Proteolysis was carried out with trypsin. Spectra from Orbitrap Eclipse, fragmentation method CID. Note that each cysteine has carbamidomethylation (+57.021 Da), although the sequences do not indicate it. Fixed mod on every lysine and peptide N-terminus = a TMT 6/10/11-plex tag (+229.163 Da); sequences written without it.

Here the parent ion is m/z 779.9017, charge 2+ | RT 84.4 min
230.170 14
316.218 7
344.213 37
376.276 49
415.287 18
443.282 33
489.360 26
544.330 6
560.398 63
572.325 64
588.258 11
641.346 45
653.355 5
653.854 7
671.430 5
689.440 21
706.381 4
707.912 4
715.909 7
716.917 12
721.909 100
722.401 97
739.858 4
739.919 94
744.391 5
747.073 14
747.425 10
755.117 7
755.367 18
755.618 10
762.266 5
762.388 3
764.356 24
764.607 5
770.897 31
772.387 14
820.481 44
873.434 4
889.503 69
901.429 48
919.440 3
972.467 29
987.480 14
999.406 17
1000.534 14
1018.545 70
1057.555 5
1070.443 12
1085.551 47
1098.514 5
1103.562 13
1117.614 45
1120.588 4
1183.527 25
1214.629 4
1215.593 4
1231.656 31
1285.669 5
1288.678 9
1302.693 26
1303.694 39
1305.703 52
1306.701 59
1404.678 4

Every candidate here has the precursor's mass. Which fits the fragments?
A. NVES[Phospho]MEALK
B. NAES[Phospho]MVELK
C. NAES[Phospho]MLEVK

Final answer: A, NVES[Phospho]MEALK.

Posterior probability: 99%
Ions assigned: 230.170 tag ion | 316.218 a1 | 344.213 b1 | 376.276 y1 | 415.287 a2 | 443.282 b2 | 489.360 y2 | 544.330 a3 | 560.398 y3 | 572.325 b3 | 641.346 b4-H3PO4 | 671.430 y4-H2O | 689.440 y4 | 770.897 precursor-H2O^2 | 772.387 b5-H3PO4 | 820.481 y5 | 889.503 y6-H3PO4 | 901.429 b6-H3PO4 | 972.467 b7-H3PO4 | 987.480 y6 | 999.406 b6 | 1018.545 y7-H3PO4 | 1070.443 b7 | 1085.551 b8-H3PO4 | 1098.514 y7-H2O | 1117.614 y8-H3PO4 | 1183.527 b8 | 1215.593 y8